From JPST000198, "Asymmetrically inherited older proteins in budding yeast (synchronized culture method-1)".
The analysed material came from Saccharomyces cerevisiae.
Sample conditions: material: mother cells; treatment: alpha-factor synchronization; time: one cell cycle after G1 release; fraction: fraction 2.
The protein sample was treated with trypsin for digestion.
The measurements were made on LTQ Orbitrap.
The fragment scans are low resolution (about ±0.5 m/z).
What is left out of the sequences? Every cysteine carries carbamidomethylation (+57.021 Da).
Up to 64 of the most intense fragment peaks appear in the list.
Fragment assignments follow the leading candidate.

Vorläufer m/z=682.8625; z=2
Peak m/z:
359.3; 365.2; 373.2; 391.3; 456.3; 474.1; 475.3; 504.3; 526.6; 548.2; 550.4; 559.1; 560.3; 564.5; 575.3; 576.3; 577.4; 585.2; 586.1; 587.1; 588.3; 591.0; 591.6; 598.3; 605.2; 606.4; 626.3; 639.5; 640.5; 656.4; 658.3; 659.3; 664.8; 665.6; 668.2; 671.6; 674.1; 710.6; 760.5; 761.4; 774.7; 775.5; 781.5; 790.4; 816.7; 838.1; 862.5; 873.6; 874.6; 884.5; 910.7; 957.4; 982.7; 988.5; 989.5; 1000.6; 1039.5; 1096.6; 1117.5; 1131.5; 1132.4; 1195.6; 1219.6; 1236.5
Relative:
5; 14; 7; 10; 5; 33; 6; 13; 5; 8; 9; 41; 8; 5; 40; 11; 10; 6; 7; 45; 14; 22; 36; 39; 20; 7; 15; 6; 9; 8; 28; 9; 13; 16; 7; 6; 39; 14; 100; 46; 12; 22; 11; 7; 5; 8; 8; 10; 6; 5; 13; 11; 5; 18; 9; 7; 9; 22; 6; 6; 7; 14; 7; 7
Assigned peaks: b9 at 988.5; parent-H2O(2+) at 674.1; b9 M+1 at 989.5
Likeliest peptide: FGRNLVSLTDDK
P(correct): 90%
Other candidates: nothing close
Modifications: none
Molecular formula: C59H97N17O20
Calculated monoisotopic mass: 1363.7096 Da
Error: +0.6 ppm
Bonds covered: 1 of 11
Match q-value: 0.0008
Source protein: Protein LST7 (LST7, P53237)
Protein positions: 207-218
Protein's organism: Saccharomyces cerevisiae